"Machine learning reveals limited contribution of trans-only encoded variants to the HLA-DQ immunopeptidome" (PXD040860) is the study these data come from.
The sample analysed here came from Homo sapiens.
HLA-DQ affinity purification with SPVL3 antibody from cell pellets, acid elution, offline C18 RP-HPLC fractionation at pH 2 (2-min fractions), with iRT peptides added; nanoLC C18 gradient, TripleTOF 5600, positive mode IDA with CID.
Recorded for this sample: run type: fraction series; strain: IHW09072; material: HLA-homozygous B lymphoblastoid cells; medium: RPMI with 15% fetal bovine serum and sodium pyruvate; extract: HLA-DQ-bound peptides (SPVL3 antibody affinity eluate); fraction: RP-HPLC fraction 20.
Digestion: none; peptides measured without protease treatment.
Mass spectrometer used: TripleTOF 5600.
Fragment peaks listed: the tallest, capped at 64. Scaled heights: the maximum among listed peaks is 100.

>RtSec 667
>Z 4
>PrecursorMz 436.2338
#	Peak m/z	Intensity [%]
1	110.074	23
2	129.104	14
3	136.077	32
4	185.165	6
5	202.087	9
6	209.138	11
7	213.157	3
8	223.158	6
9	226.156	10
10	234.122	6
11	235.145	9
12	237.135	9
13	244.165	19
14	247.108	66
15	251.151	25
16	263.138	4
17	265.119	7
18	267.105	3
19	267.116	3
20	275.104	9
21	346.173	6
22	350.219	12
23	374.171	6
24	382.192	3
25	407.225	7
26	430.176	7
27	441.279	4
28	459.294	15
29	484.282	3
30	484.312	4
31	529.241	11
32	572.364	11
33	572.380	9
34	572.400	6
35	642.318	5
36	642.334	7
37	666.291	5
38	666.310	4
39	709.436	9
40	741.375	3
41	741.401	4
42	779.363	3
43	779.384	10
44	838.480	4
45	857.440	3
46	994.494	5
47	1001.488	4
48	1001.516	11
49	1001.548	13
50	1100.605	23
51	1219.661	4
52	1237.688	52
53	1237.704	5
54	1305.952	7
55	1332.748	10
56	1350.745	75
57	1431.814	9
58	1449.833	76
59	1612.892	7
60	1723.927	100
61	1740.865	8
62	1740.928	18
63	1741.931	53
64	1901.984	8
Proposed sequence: EYVLHVYEHLSKPK (confident, 99%)
Modifications: none; Molecular formula: C82H124N20O22; Theoretical neutral mass: 1740.9199 Da; Backbone bonds with an ion: 11 of 13; Observed mass: 1740.906 Da; Stretches of unproven order: S11-K12, P13-K14
Fragment annotation: 110.074 imm. H, 129.104 y1-18, 136.077 imm. Y, 185.165 internal VL-28, 209.138 internal HV-28, 213.157 internal VL, 223.158 internal LH-28, 226.156 y2-18, 235.145 internal YV-28, 237.135 internal HV, 244.165 y2, 251.151 internal LH, 263.138 internal YV, 265.119 a2, 267.105 internal EH, 275.104 b2-18, 350.219 internal VLH, 374.171 b3-18, 430.176 internal YEH, 441.279 y4-18, 459.294 y4, 529.241 internal HVYE, 572.380 y5, 642.318 b5, 709.436 y6, 741.375 b12-17^2, 741.401 b6, 838.480 y7, 1001.548 y8, 1100.605 y9, 1219.661 y10-18, 1237.688 y10, 1332.748 y11-18, 1350.745 y11, 1431.814 y12-18, 1449.833 y12, 1612.892 y13, 1741.931 prec